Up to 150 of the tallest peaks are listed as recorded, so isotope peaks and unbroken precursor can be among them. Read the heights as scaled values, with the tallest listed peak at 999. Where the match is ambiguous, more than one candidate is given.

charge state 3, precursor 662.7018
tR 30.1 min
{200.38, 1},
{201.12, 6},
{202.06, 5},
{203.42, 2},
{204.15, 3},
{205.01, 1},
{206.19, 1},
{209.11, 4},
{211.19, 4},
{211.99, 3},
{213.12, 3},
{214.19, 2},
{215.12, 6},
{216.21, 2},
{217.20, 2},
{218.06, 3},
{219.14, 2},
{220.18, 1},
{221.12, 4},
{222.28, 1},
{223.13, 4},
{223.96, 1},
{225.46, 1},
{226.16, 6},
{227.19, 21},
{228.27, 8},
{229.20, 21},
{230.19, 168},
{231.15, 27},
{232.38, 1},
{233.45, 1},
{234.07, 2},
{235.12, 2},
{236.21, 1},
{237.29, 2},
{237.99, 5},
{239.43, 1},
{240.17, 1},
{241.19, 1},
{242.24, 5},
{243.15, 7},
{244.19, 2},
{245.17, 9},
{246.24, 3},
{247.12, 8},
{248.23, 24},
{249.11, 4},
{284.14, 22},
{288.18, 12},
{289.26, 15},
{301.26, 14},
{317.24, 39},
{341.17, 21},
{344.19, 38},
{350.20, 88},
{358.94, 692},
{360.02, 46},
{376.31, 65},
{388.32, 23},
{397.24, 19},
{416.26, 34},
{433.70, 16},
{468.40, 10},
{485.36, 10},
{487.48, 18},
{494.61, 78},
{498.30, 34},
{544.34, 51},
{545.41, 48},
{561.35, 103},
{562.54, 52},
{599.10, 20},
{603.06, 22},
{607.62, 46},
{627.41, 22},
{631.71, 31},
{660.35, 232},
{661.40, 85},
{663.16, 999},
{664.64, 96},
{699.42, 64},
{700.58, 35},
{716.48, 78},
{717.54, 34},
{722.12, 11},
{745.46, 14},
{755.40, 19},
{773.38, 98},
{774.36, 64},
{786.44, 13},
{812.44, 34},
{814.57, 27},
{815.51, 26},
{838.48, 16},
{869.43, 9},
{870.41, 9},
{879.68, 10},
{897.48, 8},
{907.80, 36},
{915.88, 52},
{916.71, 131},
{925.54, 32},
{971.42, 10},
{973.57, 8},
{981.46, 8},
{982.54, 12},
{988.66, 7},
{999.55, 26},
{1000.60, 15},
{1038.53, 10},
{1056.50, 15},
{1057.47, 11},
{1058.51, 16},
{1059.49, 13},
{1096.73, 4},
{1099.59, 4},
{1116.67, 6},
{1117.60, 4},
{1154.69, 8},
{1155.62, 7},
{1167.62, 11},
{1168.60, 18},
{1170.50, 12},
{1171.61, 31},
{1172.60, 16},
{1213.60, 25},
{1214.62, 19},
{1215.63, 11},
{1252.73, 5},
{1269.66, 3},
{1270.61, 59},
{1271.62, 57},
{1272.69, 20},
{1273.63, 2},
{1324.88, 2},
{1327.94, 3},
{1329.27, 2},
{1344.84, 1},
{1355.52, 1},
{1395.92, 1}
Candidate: [TMT6plex]-SVEDLPEGVDPSRK[TMT6plex] [high, 99%]
Modifications: a TMT 6/10/11-plex tag on the N-terminus and a TMT 6/10/11-plex tag on K14; Chemical formula: C80[13C]8H146N20[15N]2O29; Monoisotopic mass: 1985.0835 Da; Precursor mass error: +0.0 ppm; Explained intensity: 40%; Bonds covered: 8 of 13; Observed mass: 1985.084 Da
Annotation:
  358.94 y4²⁺
  660.35 b4
  773.38 b5
  661.40 b4 isotope
  716.48 y4
  494.61 y7²⁺
  376.31 y1
  699.42 y4-NH3
  774.36 b5 isotope
  1270.61 b10
  1271.62 b10 isotope
  317.24 b1
  700.58 y4-NH3 isotope
  717.54 y4 isotope
  416.26 b2
  814.57 y5-NH3
  999.55 b7
  1213.60 y9
  388.32 a2
  755.40 b5-H2O
  1214.62 y9 isotope
  1000.60 b7 isotope
  1056.50 b8
  289.26 a1
  745.46 a5
  1057.47 b8 isotope

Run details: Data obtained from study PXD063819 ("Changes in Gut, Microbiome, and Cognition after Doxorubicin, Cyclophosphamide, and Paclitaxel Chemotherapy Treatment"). Organism: Mus musculus. Peptides were generated by digestion with trypsin. Measured on Orbitrap Eclipse. Low-resolution MS/MS; allow 0.5 m/z on fragment masses.